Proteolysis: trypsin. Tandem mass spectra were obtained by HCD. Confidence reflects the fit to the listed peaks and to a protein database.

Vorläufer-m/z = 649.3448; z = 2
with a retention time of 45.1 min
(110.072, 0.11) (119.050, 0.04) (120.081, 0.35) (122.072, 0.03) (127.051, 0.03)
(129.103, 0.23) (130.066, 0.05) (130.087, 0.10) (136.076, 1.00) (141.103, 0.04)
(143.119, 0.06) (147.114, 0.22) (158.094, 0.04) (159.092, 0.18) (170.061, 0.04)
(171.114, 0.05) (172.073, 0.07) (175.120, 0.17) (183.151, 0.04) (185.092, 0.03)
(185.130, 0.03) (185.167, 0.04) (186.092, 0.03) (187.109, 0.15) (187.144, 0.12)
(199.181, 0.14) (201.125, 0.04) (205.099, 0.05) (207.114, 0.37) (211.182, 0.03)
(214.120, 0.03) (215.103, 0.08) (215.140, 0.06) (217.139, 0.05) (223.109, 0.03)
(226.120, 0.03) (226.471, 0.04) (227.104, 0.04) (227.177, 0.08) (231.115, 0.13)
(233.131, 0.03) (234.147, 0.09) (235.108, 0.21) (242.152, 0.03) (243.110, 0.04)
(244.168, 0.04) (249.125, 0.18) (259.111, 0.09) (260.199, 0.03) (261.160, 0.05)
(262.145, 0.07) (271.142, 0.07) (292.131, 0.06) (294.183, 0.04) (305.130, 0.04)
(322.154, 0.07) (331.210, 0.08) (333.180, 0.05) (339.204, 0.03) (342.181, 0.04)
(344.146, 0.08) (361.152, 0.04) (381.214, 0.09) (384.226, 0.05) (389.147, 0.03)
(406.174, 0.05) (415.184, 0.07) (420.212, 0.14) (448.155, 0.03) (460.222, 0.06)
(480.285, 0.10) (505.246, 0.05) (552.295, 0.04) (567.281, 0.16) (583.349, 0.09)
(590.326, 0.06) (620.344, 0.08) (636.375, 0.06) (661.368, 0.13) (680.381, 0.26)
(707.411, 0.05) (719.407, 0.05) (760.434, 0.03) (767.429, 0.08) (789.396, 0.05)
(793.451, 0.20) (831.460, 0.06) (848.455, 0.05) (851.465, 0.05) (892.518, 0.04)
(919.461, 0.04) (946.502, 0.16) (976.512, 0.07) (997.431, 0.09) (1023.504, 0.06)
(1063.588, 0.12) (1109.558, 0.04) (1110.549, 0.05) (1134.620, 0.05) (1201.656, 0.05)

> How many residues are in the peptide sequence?
Residue count: 12.

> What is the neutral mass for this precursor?
In daltons, 1296.675, from (m/z − 1.00728) × 2.

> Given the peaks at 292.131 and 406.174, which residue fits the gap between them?
The gap comes to 114.043. The residue that fits is asparagine (N), residue mass 114.043.

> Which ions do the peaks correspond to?
147.11 y(1)
262.15 y(2)
333.18 y(3)
420.21 y(4)
567.28 y(5)
793.45 y(7)
892.52 y(8)
1063.59 y(10)
1134.62 y(11)
235.11 b(2)
292.13 b(3)
406.17 b(4)
505.25 b(5)
129.10 y(1)-H2O
130.09 y(1)-NH3
389.15 b(4)-NH3
207.11 a(2)
243.11 internal-AGN
271.14 internal-GNV
342.18 internal-AGNV
384.23 internal-GNVI
120.08 Imm-F
136.08 Imm-Y

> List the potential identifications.
YAGNVIIFSADK
Confidence in the match: very high

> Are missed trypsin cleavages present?
None present.